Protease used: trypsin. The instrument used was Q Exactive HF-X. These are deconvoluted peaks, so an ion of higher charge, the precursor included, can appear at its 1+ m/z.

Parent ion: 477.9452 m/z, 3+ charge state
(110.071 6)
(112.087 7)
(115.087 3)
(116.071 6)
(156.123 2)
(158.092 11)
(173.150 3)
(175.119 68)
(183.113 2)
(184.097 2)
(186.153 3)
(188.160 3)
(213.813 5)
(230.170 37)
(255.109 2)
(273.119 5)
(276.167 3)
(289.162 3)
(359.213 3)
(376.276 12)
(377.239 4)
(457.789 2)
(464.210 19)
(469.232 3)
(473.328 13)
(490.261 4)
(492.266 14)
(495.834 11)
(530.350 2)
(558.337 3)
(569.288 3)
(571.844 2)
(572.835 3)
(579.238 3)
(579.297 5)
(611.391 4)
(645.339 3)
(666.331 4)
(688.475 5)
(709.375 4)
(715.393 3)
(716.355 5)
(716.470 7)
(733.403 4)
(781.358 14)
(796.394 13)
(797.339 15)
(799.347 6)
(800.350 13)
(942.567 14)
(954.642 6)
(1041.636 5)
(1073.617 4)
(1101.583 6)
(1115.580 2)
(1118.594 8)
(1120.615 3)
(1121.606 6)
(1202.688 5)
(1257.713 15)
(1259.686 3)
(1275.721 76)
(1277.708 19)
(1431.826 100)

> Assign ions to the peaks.
y1 +R 175.119, y4 +VTD 490.261, y6 +PE 716.355, y7 +K[TMT6plex] 1073.617, b1 +[TMT6plex]-E 359.213, b2 +K[TMT6plex] 716.470, b4 +PE 942.567, b5 +V 1041.636, b6++ +T 571.844, b7 +D 1257.713, y1-NH3 158.092, y2-NH3 273.119, a2 688.475, precursor 1431.826, immonium R-NH3 112.087, intact tag 230.170

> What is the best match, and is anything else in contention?
[TMT6plex]-EK[TMT6plex]PEVTDR
Conf.: 0.99

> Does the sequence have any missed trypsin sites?
It has none.

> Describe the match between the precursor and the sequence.
Against the calculated m/z of 477.9451, the error is +0.2 ppm.